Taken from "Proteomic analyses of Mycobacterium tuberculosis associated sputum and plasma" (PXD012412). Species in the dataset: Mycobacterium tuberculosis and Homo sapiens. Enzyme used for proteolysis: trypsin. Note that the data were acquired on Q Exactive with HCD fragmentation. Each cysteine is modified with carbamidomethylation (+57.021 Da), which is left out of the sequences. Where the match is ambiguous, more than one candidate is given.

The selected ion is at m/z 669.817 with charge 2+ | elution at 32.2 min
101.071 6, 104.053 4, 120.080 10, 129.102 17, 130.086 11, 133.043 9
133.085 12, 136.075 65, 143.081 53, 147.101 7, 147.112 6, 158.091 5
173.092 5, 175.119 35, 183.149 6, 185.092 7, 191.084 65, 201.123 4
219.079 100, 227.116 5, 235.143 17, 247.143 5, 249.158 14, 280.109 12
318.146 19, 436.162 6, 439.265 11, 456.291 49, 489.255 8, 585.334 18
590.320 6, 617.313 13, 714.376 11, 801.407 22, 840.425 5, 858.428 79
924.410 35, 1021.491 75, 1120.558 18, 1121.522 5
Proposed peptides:
1) SMVYGSEEPLAR (99%)
Mods: none
Chemical formula: C57H91N15O20S
Calculated monoisotopic mass: 1337.6286 Da
Matched intensity: 68%
Bonds covered: 8 of 11
Source protein: Myeloperoxidase (MPO, P05164)
Protein's organism: Homo sapiens
Peak identities: 175.119 (y1), 456.291 (y4), 585.334 (y5), 714.376 (y6), 801.407 (y7), 858.428 (y8), 1021.491 (y9), 1120.558 (y10), 219.079 (b2), 318.146 (b3), 158.091 (y1-NH3), 439.265 (y4-NH3), 840.425 (y8-H2O), 191.084 (a2), 104.053 (imm M), 136.075 (imm Y)